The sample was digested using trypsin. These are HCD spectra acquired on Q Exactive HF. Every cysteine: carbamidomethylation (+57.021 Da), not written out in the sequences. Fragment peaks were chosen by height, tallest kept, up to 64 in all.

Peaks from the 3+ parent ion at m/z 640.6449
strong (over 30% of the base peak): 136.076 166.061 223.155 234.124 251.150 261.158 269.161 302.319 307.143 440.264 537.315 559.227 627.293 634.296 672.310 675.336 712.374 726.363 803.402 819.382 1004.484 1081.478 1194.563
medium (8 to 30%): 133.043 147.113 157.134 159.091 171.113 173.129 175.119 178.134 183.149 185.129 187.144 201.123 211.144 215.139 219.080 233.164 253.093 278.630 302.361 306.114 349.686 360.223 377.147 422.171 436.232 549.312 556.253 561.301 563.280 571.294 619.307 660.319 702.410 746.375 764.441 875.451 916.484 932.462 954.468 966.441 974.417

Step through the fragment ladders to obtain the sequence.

Precursor record: m/z 640.6449 | charge 3+ | neutral mass 1918.913 Da.

Take water plus a proton (19.018) as the start and read the y series from the C-terminus:
y1 147.113: +128.095 = K
y2 307.143: +160.030 = C(+57.02)
y3 422.171: +115.028 = D
y4 559.227: +137.056 = H
y5 672.310: +113.083 = L/I
y6 819.382: +147.072 = F
y7 966.441: +147.059 = F
y8 1081.478: +115.037 = D
y9 1194.563: +113.085 = L/I
Going from the last y ion to the whole peptide (MH+): 725.36 = an unread stretch

b series, N-terminal residue first, counted from a proton (1.007):
b2 251.150: +250.143 = a gap that may be H + L/I (this step gives no order)
b 556.253: +305.103 = an unread stretch
b 627.293: +71.040 = A
b 726.363: +99.070 = V
b 954.468: +228.105 = a gap that may be D + L/I, or E + V, or M + P, or N + N (this step gives no order)

Combined: (250.143 Da)(305.103 Da)AVLDFFLHDCK. These steps give only the mass of each gap. Mass does not tell L from I, so L stands for either.

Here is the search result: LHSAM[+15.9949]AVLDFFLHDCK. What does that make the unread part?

LH weighs 250.143, for the gap of 250.143.
SAM[+15.9949] weighs 305.105, for the gap of 305.103.
Peptide mass: 1918.907 Da (calculated).

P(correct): 99%
Peak annotations:
* 133.043 = imm C(cam)
* 147.113 = y1
* 223.155 = a2
* 251.150 = b2
* 278.630 = b5²⁺
* 306.114 = internal-SAM[+15.9949]
* 307.143 = y2
* 377.147 = internal-SAM[+15.9949]A
* 422.171 = y3
* 556.253 = b5
* 559.227 = y4
* 619.307 = precursor-CH4SO³⁺
* 627.293 = b6
* 672.310 = y5
* 726.363 = b7
* 819.382 = y6
* 954.468 = b9
* 966.441 = y7
* 1081.478 = y8
* 1194.563 = y9